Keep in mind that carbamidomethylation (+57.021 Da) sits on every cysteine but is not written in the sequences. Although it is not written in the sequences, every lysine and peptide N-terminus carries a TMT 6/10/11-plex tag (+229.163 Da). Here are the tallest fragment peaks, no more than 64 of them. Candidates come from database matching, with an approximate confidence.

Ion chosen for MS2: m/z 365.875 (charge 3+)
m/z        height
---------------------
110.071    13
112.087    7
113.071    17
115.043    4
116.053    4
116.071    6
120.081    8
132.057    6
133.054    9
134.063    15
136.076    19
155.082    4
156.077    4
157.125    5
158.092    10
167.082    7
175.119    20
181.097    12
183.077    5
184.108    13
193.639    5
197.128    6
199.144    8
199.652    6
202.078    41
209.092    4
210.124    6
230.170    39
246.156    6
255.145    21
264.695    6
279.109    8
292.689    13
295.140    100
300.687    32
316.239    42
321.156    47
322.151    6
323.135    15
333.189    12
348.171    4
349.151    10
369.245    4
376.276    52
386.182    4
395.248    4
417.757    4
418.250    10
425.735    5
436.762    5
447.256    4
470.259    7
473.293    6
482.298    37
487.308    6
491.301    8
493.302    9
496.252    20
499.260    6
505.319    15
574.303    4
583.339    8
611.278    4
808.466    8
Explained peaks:
175.119 y1 +R
246.156 y2 +A
333.189 y3 +S
496.252 y4 +Y
611.278 y5 +D
193.639 b1^2+ +R
300.687 b3^2+ +VD
425.735 b5^2+ +YS
158.092 y1-NH3
583.339 b3-NH3
112.087 immonium R-NH3
136.076 immonium Y
230.170 cleaved tag
Hits:
1) RVDYSAR (secure, 99%)
Chemical formula: C44[13C]4H79N14[15N]O14; Monoisotopic mass: 1094.6035 Da; Explained intensity: 22%; Observed mass: 1094.603 Da; Residues the ladder does not order: none

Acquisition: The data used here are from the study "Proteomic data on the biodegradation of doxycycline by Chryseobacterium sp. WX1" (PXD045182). The sample was obtained from Chryseobacterium sp. P567. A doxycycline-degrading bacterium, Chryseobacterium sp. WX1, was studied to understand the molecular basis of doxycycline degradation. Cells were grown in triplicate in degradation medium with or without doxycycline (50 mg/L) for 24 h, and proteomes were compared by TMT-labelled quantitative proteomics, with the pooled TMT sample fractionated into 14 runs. The sample: strain: WX1; material: cells; time: 24 h; medium: doxycycline degradation medium. Enzymatic digestion was performed using trypsin. The measurements used Orbitrap Exploris 480 as the mass spectrometer and HCD for fragmentation.